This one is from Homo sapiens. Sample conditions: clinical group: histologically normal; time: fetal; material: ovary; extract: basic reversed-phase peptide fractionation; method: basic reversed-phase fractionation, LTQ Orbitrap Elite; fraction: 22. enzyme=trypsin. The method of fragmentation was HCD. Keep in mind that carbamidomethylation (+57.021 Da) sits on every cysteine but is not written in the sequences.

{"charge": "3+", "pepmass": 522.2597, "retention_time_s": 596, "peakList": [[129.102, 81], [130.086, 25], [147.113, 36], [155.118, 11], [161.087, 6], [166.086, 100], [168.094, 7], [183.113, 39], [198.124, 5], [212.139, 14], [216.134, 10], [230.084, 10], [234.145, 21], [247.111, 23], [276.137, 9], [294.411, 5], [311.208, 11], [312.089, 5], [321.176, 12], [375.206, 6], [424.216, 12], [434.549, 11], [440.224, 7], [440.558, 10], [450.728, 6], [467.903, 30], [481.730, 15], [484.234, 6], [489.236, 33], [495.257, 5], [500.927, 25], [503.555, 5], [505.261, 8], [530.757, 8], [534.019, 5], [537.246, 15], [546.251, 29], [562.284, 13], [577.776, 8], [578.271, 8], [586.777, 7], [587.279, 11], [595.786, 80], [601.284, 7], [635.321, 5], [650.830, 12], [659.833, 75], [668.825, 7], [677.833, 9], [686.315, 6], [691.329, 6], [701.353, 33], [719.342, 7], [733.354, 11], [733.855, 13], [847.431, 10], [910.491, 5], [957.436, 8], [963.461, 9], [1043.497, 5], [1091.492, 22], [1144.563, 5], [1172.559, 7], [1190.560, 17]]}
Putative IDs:
  VM(+15.99)KVEDREGPSSSK | very strong
Mods: oxidation on M2
Formula: C63H109N19O25S
Protein's organism: Homo sapiens
Precursor neutral mass: 1563.757 Da
Stretches of unproven order: P10-S11
Peak assignments: 147.113 (y1) | 234.145 (y2) | 321.176 (y3) | 505.261 (y5) | 562.284 (y6) | 691.329 (y7) | 847.431 (y8) | 424.216 (y8++) | 481.730 (y9++) | 1091.492 (y10) | 546.251 (y10++) | 1190.560 (y11) | 595.786 (y11++) | 659.833 (y12++) | 440.224 (y12+++) | 733.354 (y13++) | 489.236 (y13+++) | 247.111 (b2) | 375.206 (b3) | 530.757 (b9++) | 129.102 (y1-H2O) | 130.086 (y1-NH3) | 216.134 (y2-H2O) | 537.246 (y10-H2O++) | 1172.559 (y11-H2O) | 586.777 (y11-H2O++) | 587.279 (y11-NH3++) | 650.830 (y12-H2O++) | 701.353 (y13-CH4SO++) | 183.113 (b2-CH4SO) | 311.208 (b3-CH4SO) | 500.927 (prec-CH4SO+++) | 276.137 (int(M(+15.99)K)) | 440.558 (y12+++ M+1) | 733.855 (y13++ M+1)